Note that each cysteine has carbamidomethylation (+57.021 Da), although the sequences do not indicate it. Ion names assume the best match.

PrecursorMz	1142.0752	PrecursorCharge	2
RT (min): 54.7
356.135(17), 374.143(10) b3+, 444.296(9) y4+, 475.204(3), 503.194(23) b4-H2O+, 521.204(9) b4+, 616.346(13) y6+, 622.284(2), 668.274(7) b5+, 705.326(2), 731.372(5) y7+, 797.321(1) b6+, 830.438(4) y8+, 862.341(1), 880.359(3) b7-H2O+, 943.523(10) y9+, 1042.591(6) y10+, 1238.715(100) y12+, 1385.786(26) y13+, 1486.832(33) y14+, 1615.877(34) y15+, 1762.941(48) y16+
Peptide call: (+27.99)-M(+15.99)PTFFETFPVVLVDGDGIVR 0.60; else (+27.99)-MP(+15.99)TFFETFPVVLVDGDGIVR 0.20; else M(+15.99)PT(+27.99)FFETFPVVLVDGDGIVR 0.10
The fragments leave the site open.
Protein match: Photosystem II CP47 reaction center protein (psbB, P56777) | Measured neutral mass: 2282.136 Da

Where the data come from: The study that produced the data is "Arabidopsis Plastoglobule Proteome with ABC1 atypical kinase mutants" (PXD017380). Source species: Arabidopsis thaliana. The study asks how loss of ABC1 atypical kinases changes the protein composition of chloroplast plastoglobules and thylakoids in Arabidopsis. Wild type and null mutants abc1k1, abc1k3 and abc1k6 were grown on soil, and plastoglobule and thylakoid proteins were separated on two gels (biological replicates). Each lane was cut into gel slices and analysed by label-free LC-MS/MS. Sample conditions: strain: Col-0; time: 2.5 weeks growth; medium: soil, 16 hour photoperiod. Digested with trypsin. Spectra from Q Exactive.